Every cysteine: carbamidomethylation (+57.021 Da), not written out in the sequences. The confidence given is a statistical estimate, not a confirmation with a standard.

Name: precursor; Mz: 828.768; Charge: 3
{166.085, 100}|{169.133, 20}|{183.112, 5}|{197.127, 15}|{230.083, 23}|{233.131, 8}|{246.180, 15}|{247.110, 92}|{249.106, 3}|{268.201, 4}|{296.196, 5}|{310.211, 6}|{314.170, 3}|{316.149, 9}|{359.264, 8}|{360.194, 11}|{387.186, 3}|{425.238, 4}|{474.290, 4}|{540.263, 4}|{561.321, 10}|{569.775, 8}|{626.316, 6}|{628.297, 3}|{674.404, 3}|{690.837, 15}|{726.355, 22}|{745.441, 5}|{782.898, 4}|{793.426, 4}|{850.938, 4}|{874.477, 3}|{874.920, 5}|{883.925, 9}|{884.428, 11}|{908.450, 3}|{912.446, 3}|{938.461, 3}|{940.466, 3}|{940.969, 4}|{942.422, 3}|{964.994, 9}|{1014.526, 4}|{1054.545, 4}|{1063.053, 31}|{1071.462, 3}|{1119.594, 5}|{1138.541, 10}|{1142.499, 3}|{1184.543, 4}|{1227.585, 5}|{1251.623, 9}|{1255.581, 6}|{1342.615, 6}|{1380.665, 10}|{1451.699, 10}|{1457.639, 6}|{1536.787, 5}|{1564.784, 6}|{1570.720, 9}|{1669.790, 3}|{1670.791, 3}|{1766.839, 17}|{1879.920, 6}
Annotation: y2 +VK (246.180); y3 +L (359.264); y4 +D (474.290); y5 +S (561.321); y6 +I (674.404); y7 +A (745.441); y8 +E (874.477); y14++ (793.426); y15++ +D (850.938); y16++ +D (908.450); y17++ +L (964.994); y18++ +V (1014.526); y19++ +P (1063.053); y20++ +I (1119.594); b2 +VM[+15.9949] (247.110); b3 +I (360.194); y19-NH3++ (1054.545); b2-CH4SO (183.112); b3-CH4SO (296.196); int. IPV (310.211); int. AEI (314.170); int. ISD (316.149); int. AISD (387.186); int. PVLD (425.238); int. PVLDD (540.263)
Suggested sequence: VM[+15.9949]IPVLDDNQRAEIEAISDLVK
Est. probability: 99%
Modifications: oxidation on M2
Monoisotopic mass: 2483.2941 Da
Share of listed intensity explained: 39%
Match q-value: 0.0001
Source protein: Isoleucine--tRNA ligase (ileS, A5FM29)
Precursor neutral mass: 2483.282 Da

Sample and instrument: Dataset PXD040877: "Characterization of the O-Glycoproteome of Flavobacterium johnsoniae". Organism: Flavobacterium johnsoniae UW101. For digestion, trypsin was used. The mass spectrometer used for acquisition was Orbitrap Fusion Lumos.